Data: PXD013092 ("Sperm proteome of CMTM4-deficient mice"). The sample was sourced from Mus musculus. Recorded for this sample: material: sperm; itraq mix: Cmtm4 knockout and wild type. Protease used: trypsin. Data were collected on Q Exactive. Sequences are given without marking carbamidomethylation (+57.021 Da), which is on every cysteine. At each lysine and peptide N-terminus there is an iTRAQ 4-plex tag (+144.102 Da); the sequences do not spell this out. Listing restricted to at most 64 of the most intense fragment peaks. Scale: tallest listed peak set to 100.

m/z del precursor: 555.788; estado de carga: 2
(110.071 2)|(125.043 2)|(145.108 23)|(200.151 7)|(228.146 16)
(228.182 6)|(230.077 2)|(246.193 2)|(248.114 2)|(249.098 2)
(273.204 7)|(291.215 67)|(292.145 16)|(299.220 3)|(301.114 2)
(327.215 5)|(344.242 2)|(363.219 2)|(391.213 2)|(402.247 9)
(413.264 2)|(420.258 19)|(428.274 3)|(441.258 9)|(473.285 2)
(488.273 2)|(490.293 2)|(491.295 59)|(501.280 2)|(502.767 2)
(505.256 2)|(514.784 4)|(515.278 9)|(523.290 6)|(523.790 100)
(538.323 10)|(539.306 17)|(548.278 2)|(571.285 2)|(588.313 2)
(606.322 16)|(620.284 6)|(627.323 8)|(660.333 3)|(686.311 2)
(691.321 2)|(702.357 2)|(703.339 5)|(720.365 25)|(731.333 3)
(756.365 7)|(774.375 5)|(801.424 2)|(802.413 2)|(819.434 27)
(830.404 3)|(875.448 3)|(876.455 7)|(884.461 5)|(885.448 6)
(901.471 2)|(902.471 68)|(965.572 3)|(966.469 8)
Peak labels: {"145.108": "intact tag", "230.077": "int ND", "273.204": "y1-H2O+", "291.215": "y1+", "292.145": "b1+", "301.114": "int NDA", "327.215": "b2-CH4SO+", "363.219": "a2+", "391.213": "b2+", "402.247": "y2-H2O+", "420.258": "y2+", "441.258": "b3-CH4SO+", "473.285": "y3-H2O+", "491.295": "y3+", "505.256": "b3+", "523.790": "parent-CH4SO++", "588.313": "y4-H2O+", "606.322": "y4+", "620.284": "b4+", "627.323": "b5-CH4SO+", "691.321": "b5+", "702.357": "y5-H2O+", "703.339": "y5-NH3+", "720.365": "y5+", "756.365": "b6-CH4SO+", "801.424": "y6-H2O+", "802.413": "y6-NH3+", "819.434": "y6+"}
Matches:
1. M(+15.99)VNDAEK (prob. 0.99)
Modifications: oxidation on M1; Chemical formula: C40[13C]6H79N11[15N]2O16S; Monoisotopic mass: 1109.5630 Da; Precursor neutral mass: 1109.561 Da